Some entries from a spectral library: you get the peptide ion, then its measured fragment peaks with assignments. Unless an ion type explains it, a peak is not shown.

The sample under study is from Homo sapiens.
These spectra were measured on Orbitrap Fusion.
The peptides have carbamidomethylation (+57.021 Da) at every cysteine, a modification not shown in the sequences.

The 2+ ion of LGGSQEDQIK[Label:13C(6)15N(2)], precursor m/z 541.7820
<pre>
137.115 : 0.08 "y1-18"
143.117 : 0.09 "a2"
155.126 : 0.14 "y1"
171.111 : 0.31 "b2"
228.131 : 0.15 "b3"
268.209 : 0.09 "y2"
396.270 : 0.10 "y3"
447.718 : 0.09 "y8-18(2+)"
511.289 : 0.17 "y4"
640.328 : 0.25 "y5"
751.366 : 0.10 "y6-17"
768.386 : 0.17 "y6"
855.414 : 0.17 "y7"
912.433 : 0.34 "y8"
952.434 : 0.09 "y9-17"
969.454 : 1.00 "y9"
</pre>
Posterior probability: 99%

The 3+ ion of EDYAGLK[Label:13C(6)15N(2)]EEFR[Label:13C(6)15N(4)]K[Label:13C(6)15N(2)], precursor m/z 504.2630
<pre>
120.081 : 0.13 "F immonium"
136.076 : 1.00 "Y immonium"
137.117 : 0.45 "y1-18"
207.114 : 0.06 "internal-YA-28"
217.082 : 0.04 "a2"
227.067 : 0.08 "b2-18"
235.110 : 0.04 "internal-YA"
245.078 : 0.06 "b2"
292.131 : 0.05 "internal-YAG"
363.700 : 0.05 "y5(2+)"
390.133 : 0.09 "b3-18"
431.757 : 0.25 "y6(2+)"
461.169 : 0.04 "b4-18"
468.310 : 0.11 "y3"
488.300 : 0.06 "y7(2+)"
516.810 : 0.47 "y8(2+)"
543.323 : 0.06 "y9-18(2+)"
552.329 : 0.51 "y9(2+)"
597.352 : 0.18 "y4"
633.861 : 0.15 "y10(2+)"
691.376 : 0.07 "y11(2+)"
708.379 : 0.08 "y5-18"
726.397 : 0.43 "y5"
862.507 : 0.22 "y6"
1032.610 : 0.04 "y8"
</pre>
Posterior probability: 99%

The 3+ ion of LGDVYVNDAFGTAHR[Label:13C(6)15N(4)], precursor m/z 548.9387
<pre>
120.080 : 0.50 "F immonium"
136.074 : 0.75 "Y immonium"
143.116 : 0.12 "a2"
171.111 : 0.19 "b2"
185.126 : 0.28 "y1"
187.106 : 0.26 "internal-DV-28"
214.117 : 0.04 "internal-VN"
215.101 : 0.08 "internal-DV"
230.076 : 0.14 "internal-ND"
235.142 : 0.55 "internal-VY-28"
263.137 : 0.26 "internal-VY"
272.123 : 0.23 "internal-GDV"
273.123 : 0.05 "internal-GDV 13C"
276.147 : 0.05 "y5(2+)"
286.138 : 0.66 "b3"
301.112 : 0.13 "internal-NDA"
322.184 : 0.15 "y2"
329.145 : 0.08 "internal-VND"
349.683 : 0.08 "y6(2+)"
357.211 : 0.19 "a4"
367.195 : 0.04 "b4-18"
377.178 : 0.06 "internal-YVN"
378.164 : 0.11 "internal-DVY"
385.205 : 0.10 "b4"
393.221 : 0.19 "y3"
435.184 : 0.12 "internal-GDVY"
492.207 : 0.08 "internal-YVND"
494.269 : 0.18 "y4"
499.734 : 0.09 "y9(2+)"
533.278 : 0.07 "y5-18"
534.262 : 0.08 "y5-17"
551.291 : 1.00 "y5"
630.800 : 0.10 "y11(2+)"
647.335 : 0.05 "b6"
680.338 : 0.11 "y12(2+)"
698.359 : 0.84 "y6"
769.396 : 0.51 "y7"
866.405 : 0.06 "y8-18"
876.413 : 0.06 "b8"
884.422 : 0.31 "y8"
980.453 : 0.07 "y9-18"
981.445 : 0.11 "y9-17"
998.465 : 0.82 "y9"
1080.506 : 0.05 "y10-17"
1081.503 : 0.05 "y10-17 13C"
1097.532 : 0.26 "y10"
1260.608 : 0.09 "y11"
</pre>
Posterior probability: 99%